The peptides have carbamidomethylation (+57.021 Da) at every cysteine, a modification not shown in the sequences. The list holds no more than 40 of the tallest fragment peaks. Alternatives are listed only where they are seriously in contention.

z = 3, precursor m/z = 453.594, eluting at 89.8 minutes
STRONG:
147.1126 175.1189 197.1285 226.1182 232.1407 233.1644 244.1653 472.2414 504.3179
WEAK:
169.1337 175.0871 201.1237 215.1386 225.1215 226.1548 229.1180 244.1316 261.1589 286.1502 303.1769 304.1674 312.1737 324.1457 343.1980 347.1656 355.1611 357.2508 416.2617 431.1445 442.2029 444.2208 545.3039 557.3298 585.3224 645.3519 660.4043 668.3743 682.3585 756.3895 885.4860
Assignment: KDVEINGVFIPK
Estimated confidence: firm
Lower-ranked matches: n/a
PTMs: none | Elemental formula: C63H103N15O18 | Backbone bonds with an ion: 10 of 11 | Measured neutral mass: 1357.760 Da
Fragment assignments: 147.11 -> y1+, 244.17 -> y2+, 357.25 -> y3+, 504.32 -> y4+, 660.40 -> y6+, 244.13 -> b2+, 343.20 -> b3+, 472.24 -> b4+, 585.32 -> b5+, 756.39 -> b7+, 226.15 -> y2-H2O+, 226.12 -> b2-H2O+, 557.33 -> a5+, 201.12 -> int. VE-CO, 229.12 -> int. VE, 233.16 -> int. FI-CO, 261.16 -> int. FI, 304.17 -> int. GVF

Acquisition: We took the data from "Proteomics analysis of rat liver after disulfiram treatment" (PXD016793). In terms of species, the sample is from Rattus norvegicus. The sample: strain: Sprague-Dawley; material: liver; treatment: none (standard diet alone); dose: 0 mg/kg body weight; medium: standard diet; time: 12 weeks. The digest was prepared with trypsin. MS/MS on Q Exactive, fragmentation by HCD.